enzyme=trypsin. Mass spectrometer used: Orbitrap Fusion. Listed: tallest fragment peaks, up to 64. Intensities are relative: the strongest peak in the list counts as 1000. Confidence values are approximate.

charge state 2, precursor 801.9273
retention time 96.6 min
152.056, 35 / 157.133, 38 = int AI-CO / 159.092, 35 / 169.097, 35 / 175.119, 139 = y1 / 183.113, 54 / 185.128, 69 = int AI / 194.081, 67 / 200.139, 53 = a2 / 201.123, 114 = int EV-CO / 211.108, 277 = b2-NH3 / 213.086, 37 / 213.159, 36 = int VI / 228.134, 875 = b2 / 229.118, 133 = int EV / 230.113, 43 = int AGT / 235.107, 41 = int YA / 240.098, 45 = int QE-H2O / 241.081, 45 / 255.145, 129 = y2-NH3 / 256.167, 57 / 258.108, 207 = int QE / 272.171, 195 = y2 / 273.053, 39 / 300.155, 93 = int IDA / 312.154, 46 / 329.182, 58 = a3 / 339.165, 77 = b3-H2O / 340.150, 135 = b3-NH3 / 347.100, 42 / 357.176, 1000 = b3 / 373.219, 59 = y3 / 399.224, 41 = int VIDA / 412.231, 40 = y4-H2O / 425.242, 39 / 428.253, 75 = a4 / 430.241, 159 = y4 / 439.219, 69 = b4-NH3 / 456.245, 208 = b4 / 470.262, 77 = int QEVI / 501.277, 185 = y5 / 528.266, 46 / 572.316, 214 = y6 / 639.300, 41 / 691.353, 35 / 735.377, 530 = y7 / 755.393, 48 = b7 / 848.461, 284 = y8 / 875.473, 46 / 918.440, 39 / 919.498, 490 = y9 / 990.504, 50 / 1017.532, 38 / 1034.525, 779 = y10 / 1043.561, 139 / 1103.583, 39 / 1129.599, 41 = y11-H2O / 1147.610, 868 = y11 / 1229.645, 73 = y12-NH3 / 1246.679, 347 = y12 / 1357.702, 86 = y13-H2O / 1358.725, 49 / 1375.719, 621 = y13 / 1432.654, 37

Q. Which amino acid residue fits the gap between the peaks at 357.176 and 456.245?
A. The distance between the peaks is 99.069, which fits the residue mass of valine (V), 99.068.

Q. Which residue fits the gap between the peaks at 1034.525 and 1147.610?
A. Subtraction gives 113.085, which matches the residue mass of leucine or isoleucine (L/I) (113.084).

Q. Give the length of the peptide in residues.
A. It has 15 residues.

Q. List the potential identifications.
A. VQEVIDAIYAAGTPR
Estimated probability: 0.99